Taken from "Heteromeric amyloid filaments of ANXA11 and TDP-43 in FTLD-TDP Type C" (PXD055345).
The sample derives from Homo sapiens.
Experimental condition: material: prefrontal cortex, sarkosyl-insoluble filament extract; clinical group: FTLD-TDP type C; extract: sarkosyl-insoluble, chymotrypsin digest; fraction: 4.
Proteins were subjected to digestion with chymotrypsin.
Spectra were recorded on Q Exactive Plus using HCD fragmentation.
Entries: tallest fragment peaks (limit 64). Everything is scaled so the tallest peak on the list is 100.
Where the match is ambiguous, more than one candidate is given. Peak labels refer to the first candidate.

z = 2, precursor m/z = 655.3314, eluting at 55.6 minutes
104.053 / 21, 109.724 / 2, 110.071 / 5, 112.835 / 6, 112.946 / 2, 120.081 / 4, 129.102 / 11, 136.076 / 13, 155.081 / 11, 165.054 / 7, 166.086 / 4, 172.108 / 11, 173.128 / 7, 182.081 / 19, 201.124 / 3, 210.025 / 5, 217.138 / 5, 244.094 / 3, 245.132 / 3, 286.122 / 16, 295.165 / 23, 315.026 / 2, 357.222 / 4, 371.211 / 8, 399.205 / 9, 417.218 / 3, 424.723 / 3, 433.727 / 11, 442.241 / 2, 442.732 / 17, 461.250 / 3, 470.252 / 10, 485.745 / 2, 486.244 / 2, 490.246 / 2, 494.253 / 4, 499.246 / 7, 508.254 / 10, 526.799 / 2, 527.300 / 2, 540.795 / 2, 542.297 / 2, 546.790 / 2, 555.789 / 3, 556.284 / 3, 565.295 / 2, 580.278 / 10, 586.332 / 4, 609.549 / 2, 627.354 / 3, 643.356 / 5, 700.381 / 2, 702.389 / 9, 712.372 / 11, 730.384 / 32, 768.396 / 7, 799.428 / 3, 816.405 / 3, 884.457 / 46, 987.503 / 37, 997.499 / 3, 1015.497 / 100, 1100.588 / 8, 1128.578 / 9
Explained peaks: 182.081 y1 +Y | 295.165 y2 +I | 580.278 y5 +PGM | 201.124 b2 +SL | 357.222 b3 +R | 586.332 b5 +QT | 643.356 b6 +G | 730.384 b7 +S | 884.457 b9 +PG | 442.732 b9(2+) | 1015.497 b10 +M | 508.254 b10(2+) | 1128.578 b11 +I | 712.372 b7-H2O | 433.727 b9-H2O(2+) | 997.499 b10-H2O | 499.246 b10-H2O(2+) | 555.789 b11-H2O(2+) | 556.284 b11-NH3(2+) | 173.128 a2 | 702.389 a7 | 987.503 a10 | 1100.588 a11 | 155.081 int. PG | 217.138 int. MI-CO | 245.132 int. MI | 286.122 int. PGM | 399.205 int. PGMI | 104.053 immonium M | 136.076 immonium Y
Candidates:
  SLRQTGSPGMIY (prob. 99%)
Calculated monoisotopic mass: 1308.6496 Da; Share of listed intensity explained: 78%; Bonds covered: 8 of 11; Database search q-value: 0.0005; Source protein: Voltage-gated potassium channel subunit beta-2 (KCNAB2, Q13303); Location: 14-25; Organism: Homo sapiens; Measured neutral mass: 1308.648 Da; Order not fixed by the main ion series: S1-L2, Q4-T5, P8-G9